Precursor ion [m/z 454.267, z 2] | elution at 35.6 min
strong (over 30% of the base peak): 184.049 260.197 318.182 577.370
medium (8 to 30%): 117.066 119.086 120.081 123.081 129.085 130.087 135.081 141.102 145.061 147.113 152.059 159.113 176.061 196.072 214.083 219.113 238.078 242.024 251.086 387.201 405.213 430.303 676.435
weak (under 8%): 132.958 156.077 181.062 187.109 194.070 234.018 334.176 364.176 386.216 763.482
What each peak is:
117.07	a2
120.08	Imm-F
130.09	y1-NH3
145.06	b2
147.11	y1
214.08	b3-H2O
260.20	y2
318.18	int. VFA
334.18	int. SVF
405.21	int. SVFA
430.30	y4
577.37	y5
676.44	y6
Likeliest peptide: GSSVFAVLK (confidence 99%)
Molecular formula: C42H70N10O12
Monoisotopic mass: 906.5175 Da
Protein match: Large ribosomal subunit protein uL18 (rpl18, Q9HH80)
Residues: 114-122
Organism: Pyrococcus furiosus
Neutral mass: 906.519 Da
Residues whose order the peaks leave open: G1-S2, A6-V7

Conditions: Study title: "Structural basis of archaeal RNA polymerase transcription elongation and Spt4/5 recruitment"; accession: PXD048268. The sample under study is from Pyrococcus furiosus. Conditions of this sample: material: His-tag affinity eluate from cell lysate; genotype: His-tagged rpoD (RNA polymerase subunit D); treatment: pulldown bait: His-tagged RNA polymerase; time: 12 hours growth; medium: half-strength SME with yeast extract, peptone, pyruvate; setting: 95 °C, anaerobic. Cleavage enzyme: trypsin. The instrument was Q Exactive HF.